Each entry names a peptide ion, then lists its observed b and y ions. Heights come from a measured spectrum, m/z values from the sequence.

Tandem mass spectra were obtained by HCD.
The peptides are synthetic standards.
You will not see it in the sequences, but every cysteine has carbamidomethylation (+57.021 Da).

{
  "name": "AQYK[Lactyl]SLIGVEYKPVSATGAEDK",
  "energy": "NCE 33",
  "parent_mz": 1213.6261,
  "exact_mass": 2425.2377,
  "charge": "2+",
  "peaks": [[200.103,480,"b2"],[262.140,138,"y2"],[363.166,191,"b3"],[519.241,93,"y5"],[563.282,217,"b4"],[620.289,135,"y6"],[650.314,111,"b5"],[691.326,124,"y7"],[763.398,121,"b6"],[778.358,196,"y8"],[974.479,999,"y10"],[1102.574,164,"y11"],[1265.637,183,"y12"],[1394.680,191,"y13"],[1493.748,130,"y14"],[1550.770,640,"y15"],[1663.854,175,"y16"],[1863.970,112,"y18"]]
}

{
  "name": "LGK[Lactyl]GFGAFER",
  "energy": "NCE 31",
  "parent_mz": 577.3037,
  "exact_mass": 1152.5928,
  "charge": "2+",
  "peaks": [[171.113,87,"b2"],[175.119,376,"y1"],[304.162,74,"y2"],[352.192,17,"b7^2"],[371.229,267,"b3"],[392.193,3,"y7^2"],[428.250,34,"b4"],[451.230,73,"y3"],[490.248,2,"b9^2"],[492.251,228,"y8^2"],[520.762,33,"y9^2"],[522.267,52,"y4"],[575.319,20,"b5"],[579.289,390,"y5"],[632.340,20,"b6"],[703.377,4,"b7"],[726.357,242,"y6"],[783.378,999,"y7"],[850.446,6,"b8"],[983.495,125,"y8"],[1040.516,270,"y9"]]
}

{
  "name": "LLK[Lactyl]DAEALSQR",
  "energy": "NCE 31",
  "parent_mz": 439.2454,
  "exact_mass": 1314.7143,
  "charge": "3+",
  "peaks": [[175.119,751,"y1"],[227.175,455,"b2"],[252.150,127,"y4^2"],[303.178,64,"y2"],[352.190,31,"y6^2"],[371.703,13,"b6^2"],[390.210,999,"y3"],[407.221,68,"b7^2"],[427.292,307,"b3"],[503.294,472,"y4"],[542.318,175,"b4"],[545.280,10,"y9^2"],[574.331,390,"y5"],[613.356,257,"b5"],[703.373,15,"y6"],[742.398,109,"b6"],[813.435,166,"b7"]]
}

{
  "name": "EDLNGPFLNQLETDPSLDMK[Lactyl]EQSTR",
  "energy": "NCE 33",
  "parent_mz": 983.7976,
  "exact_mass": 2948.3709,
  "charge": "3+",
  "peaks": [[175.119,225,"y1"],[245.077,132,"b2"],[276.167,69,"y2"],[363.199,242,"y3"],[472.204,36,"b4"],[491.257,256,"y4"],[529.225,31,"b5"],[620.300,419,"y5"],[682.330,278,"y11^2"],[773.346,50,"b7"],[820.416,284,"y6"],[886.430,41,"b8"],[951.456,499,"y7"],[1066.483,681,"y8"],[1128.532,52,"b10"],[1179.567,259,"y9"],[1266.599,206,"y10"],[1363.652,999,"y11"],[1478.679,118,"y12"],[1579.727,87,"y13"],[1708.769,72,"y14"]]
}